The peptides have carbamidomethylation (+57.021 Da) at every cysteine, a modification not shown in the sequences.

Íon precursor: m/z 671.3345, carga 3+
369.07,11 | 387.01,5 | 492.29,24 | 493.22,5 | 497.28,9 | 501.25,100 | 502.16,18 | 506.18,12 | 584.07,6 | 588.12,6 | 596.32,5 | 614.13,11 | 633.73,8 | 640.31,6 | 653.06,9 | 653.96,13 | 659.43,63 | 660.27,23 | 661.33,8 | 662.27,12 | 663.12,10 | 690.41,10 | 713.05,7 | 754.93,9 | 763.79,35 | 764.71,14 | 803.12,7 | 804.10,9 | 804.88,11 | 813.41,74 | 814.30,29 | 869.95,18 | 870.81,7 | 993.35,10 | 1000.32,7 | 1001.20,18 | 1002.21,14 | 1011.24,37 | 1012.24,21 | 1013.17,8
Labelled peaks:
m/z 369.07: b4-18
m/z 387.01: b4
m/z 497.28: b10-18(2+)
m/z 501.25: y8(2+)
m/z 506.18: b10(2+)
m/z 588.12: y4
m/z 596.32: b12-18(2+)
m/z 614.13: y16(3+)
m/z 633.73: y11(2+)
m/z 690.41: y12(2+)
m/z 713.05: b14(2+)
m/z 754.93: y13-18(2+)
m/z 763.79: y13(2+)
m/z 813.41: y14(2+)
m/z 869.95: y15(2+)
m/z 1011.24: b10
m/z 1012.24: b10 isotope
Ranking: {"N(deam)GTIVFLHGAPTQSYSYR": "85%"}
Mods: deamidation on N1
Theoretical neutral mass: 2010.9799 Da
Precursor error: +0.9 ppm
Share of listed intensity explained: 53%
Protein: AB hydrolase-1 domain-containing protein (KP509_31G023700, A0A8T2QWJ7)
Organism: Ceratopteris richardii

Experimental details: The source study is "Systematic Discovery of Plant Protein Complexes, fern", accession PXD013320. Species sampled: Ceratopteris richardii. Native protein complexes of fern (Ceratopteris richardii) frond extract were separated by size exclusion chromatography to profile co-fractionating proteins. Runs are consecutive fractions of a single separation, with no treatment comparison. Sample details: run type: fraction series; material: frond extract; extract: native extract, size exclusion chromatography. The digest was prepared with trypsin. Data acquired on Orbitrap Fusion. Expect fragment mass errors of up to 0.5 m/z.